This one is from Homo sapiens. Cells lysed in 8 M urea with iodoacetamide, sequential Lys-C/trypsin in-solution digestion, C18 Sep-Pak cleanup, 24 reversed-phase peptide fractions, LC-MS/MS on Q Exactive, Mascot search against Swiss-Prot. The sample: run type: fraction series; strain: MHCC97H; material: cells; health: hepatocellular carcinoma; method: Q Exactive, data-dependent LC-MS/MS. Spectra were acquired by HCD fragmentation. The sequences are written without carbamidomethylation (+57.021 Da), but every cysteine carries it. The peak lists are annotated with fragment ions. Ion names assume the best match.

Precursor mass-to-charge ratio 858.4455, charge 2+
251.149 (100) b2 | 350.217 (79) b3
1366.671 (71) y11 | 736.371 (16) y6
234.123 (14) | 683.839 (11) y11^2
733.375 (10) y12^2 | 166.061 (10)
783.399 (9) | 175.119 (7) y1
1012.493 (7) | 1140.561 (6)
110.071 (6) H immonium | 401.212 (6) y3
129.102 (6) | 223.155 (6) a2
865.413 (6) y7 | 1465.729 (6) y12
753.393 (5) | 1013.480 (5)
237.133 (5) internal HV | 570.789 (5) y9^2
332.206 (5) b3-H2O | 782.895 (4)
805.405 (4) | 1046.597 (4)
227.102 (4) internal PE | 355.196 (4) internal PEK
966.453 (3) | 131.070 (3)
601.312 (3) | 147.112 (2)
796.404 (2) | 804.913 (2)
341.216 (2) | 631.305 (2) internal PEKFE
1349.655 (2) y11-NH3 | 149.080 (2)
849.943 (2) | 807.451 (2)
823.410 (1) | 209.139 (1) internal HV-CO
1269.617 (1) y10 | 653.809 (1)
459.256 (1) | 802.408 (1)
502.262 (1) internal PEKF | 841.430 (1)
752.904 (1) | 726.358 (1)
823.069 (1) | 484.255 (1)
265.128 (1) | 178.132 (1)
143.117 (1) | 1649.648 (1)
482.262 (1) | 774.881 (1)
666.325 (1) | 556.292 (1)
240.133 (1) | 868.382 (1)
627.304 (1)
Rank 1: LHVPEKFEPTHPER (confidence 98%)
Chemical formula: C78H118N22O22
Calculated monoisotopic mass: 1714.8791 Da
Matched intensity: 75%
Bond coverage: 8 of 13
Protein's organism: Homo sapiens
Precursor neutral mass: 1714.876 Da